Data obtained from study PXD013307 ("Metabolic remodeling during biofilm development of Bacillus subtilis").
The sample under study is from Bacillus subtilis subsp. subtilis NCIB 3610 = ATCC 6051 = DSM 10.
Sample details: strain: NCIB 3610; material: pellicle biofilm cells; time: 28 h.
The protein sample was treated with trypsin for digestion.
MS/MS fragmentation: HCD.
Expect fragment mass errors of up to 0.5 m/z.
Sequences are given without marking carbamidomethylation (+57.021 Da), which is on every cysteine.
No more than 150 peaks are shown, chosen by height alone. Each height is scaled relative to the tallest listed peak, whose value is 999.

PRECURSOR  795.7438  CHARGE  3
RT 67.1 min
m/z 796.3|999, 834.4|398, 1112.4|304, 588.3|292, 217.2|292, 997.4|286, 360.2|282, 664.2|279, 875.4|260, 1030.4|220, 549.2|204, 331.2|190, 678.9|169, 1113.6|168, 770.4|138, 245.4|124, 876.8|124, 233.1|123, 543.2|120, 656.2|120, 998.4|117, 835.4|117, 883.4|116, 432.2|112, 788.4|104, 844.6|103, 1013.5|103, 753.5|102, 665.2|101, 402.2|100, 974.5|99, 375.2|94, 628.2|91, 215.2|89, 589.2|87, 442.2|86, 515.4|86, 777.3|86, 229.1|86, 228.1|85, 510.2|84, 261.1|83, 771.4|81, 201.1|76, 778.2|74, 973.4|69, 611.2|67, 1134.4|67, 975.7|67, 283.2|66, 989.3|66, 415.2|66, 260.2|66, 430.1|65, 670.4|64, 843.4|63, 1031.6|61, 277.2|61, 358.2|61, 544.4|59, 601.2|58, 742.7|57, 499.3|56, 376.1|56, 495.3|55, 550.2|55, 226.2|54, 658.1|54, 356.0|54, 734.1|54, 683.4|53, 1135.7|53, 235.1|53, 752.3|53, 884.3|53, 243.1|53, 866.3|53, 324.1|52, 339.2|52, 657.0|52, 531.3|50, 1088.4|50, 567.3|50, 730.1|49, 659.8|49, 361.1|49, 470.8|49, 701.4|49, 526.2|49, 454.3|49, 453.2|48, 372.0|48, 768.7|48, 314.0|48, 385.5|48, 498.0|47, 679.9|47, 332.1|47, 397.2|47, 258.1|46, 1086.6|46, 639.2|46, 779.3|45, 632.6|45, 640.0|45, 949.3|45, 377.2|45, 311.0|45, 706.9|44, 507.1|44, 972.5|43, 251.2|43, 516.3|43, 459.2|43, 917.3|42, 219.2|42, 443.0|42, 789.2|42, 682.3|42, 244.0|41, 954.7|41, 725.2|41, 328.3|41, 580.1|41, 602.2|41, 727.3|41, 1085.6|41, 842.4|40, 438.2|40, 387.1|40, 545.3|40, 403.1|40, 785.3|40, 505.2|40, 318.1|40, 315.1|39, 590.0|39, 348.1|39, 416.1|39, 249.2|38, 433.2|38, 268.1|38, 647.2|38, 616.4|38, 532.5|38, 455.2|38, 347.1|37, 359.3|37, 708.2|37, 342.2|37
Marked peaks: 331.2 is y3 +GVR; 432.2 is y4 +T; 531.3 is y5 +V; 588.3 is y6 +G; 701.4 is y7 +L; 788.4 is y8 +S; 875.4 is y9 +S; 974.5 is y10 +V; 656.2 is b6; 785.3 is b7 +E; 842.4 is b8 +G; 1088.4 is b10 +FV; 415.2 is y4-NH3; 683.4 is y7-H2O; 433.2 is y4+i; 589.2 is y6+i; 789.2 is y8+i; 975.7 is y10+i
Leading candidate: TIIEQAEGFVYCVSSLGVTGVR - 99%
Mods: only the fixed ones | Calculated monoisotopic mass: 2384.2046 Da | Precursor mass error: +2.1 ppm | Explained intensity: 14% | Backbone bonds with an ion: 12 of 21 | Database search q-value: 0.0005 | From protein: Tryptophan synthase alpha chain (trpA, P07601) | Residues: 158-179 | Taxon: Bacillus subtilis